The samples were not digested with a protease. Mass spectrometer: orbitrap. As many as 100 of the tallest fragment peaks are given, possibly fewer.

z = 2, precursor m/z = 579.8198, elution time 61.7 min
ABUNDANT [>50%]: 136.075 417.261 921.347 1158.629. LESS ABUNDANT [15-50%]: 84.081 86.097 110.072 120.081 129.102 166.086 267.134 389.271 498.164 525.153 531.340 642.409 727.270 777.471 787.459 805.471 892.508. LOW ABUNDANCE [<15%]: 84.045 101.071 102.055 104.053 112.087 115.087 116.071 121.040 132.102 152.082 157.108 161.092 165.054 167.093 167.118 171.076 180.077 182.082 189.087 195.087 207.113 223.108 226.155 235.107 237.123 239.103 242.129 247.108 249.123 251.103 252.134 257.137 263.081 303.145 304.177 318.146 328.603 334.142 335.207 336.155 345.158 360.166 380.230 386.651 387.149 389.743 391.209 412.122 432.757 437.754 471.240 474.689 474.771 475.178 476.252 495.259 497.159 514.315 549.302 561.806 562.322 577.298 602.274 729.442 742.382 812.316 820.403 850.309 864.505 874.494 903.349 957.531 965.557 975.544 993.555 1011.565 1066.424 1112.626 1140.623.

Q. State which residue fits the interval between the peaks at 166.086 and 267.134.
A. The gap amounts to 101.048; the matching residue is threonine (T) at residue mass 101.048.

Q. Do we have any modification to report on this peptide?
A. No reportable modification.

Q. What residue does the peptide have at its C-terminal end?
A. F = phenylalanine.

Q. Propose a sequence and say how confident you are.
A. RFIPKYSTF
Confidence in the match: high, 99%
Close rivals: none found

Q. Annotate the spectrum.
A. K-NH3 immonium (84.081), L/I immonium (86.097), R-NH3 immonium (112.087), F immonium (120.081), Y immonium (136.075), y1 (166.086), y2-H2O (249.123), y2 (267.134), b2 (304.177), y3-H2O (336.155), a3 (389.271), b3 (417.261), b7-H2O(2+) (437.754), int PKYS (476.252), b4 (514.315), int PKYST (577.298), b5 (642.409), y6 (742.382), b6-H2O (787.459), b6 (805.471), a7 (864.505), b7-H2O (874.494), b7 (892.508), a8 (965.557), b8-H2O (975.544), b8 (993.555), p (1158.629)